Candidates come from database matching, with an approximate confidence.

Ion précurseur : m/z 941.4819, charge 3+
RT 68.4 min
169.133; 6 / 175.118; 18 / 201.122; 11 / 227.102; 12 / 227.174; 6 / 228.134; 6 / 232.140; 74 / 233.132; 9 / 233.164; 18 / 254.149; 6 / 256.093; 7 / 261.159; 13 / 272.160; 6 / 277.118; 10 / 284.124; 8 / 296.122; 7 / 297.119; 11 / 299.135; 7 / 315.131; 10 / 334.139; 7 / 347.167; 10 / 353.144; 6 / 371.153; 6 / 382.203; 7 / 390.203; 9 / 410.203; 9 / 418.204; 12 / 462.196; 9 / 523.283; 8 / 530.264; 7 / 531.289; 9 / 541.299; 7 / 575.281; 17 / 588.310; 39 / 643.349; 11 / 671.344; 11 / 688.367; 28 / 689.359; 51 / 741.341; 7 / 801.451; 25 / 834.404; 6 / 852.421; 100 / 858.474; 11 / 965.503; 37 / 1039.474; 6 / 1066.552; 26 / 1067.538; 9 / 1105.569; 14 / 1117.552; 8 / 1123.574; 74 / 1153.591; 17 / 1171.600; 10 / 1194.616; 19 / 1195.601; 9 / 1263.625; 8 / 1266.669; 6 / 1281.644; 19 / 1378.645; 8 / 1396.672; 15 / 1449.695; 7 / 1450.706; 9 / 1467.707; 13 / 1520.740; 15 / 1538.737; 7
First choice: GGPLGGHAIKILGWGTEAGTPYWLVANS
Certainty: 0.30
Alternatives: TSAVSAFC(cam)QTLRRYTSLNHLAQAAR, 0.25
More than one peptide fits the precursor and some of the fragments.
Neutral mass: 2821.424 Da
Matched peaks, assuming the first:
852.421 y7
689.359 y6
671.344 y6-18
858.474 b18^2
390.203 y4
1067.538 b22^2
382.203 b5
834.404 y7-18
228.134 int LGG
1266.669 b25^2

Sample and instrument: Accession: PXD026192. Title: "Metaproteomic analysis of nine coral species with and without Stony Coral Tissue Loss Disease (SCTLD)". The sample: organism: Dichocoenia stokesii; material: coral nubbin (tissue with skeleton). Digestion enzyme: trypsin. Instrument of acquisition: Orbitrap Fusion Lumos.